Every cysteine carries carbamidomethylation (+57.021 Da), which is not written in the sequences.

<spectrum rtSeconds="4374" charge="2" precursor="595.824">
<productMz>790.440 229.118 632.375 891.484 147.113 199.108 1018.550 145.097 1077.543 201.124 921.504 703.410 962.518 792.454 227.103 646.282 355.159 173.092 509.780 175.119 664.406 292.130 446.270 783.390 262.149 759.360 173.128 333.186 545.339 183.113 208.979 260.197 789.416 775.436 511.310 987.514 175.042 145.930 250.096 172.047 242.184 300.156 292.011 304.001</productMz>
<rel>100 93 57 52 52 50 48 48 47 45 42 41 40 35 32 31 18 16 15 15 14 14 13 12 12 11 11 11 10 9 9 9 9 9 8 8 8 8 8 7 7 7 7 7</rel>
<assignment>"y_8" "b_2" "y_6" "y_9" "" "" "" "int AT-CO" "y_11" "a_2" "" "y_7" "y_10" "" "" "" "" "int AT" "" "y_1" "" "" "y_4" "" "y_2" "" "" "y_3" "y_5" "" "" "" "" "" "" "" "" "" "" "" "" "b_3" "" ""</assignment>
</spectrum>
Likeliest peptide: IDATSASVLASR
Certainty: 0.99
Runners-up: none found
Mods: none
Elemental formula: C49H87N15O19
Explained intensity: 55%
Bond coverage: 11 of 11
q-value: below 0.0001
Protein match: Protein disulfide-isomerase A4 (PDIA4, P13667)
Protein positions: 120-131
Species: Homo sapiens
Neutral mass: 1189.633 Da

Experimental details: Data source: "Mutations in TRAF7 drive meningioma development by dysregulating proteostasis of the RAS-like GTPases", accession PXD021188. The origin of the sample is Homo sapiens. Digest: trypsin. The data come from Q Exactive HF.